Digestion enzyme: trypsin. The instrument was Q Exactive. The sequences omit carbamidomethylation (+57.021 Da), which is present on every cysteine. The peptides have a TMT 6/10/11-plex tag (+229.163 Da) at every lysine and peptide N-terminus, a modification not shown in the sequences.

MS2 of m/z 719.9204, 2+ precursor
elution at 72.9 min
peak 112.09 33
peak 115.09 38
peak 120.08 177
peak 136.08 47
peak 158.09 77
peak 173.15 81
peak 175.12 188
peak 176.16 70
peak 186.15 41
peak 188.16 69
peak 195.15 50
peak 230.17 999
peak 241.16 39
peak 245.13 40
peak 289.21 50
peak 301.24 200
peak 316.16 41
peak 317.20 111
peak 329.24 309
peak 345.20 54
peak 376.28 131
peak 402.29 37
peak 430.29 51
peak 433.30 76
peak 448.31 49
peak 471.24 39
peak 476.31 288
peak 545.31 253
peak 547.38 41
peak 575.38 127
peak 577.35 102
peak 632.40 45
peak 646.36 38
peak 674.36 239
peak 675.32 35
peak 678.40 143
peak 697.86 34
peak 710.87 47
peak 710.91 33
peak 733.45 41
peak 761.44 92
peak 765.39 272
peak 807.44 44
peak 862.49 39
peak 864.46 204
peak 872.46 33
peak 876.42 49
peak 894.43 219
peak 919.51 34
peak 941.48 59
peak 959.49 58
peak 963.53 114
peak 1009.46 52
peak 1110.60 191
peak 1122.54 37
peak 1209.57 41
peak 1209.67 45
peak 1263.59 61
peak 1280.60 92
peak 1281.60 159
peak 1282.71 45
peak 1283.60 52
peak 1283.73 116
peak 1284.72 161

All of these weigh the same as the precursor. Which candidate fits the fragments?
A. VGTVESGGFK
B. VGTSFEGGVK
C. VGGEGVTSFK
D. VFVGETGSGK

Choice D, VFVGETGSGK. Series b and y, matched ions: 3 for A, 3 for B, 3 for C and 15 for D.

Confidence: 99%
Annotated peaks: 120.08 = immonium F | 230.17 = whole tag | 301.24 = a1 | 329.24 = b1 | 376.28 = y1 | 433.30 = y2 | 448.31 = a2 | 476.31 = b2 | 547.38 = a3 | 575.38 = b3 | 577.35 = y4 | 632.40 = b4 | 678.40 = y5 | 710.91 = precursor-H2O++ | 733.45 = a5 | 761.44 = b5 | 807.44 = y6 | 862.49 = b6 | 864.46 = y7 | 919.51 = b7 | 963.53 = y8 | 1110.60 = y9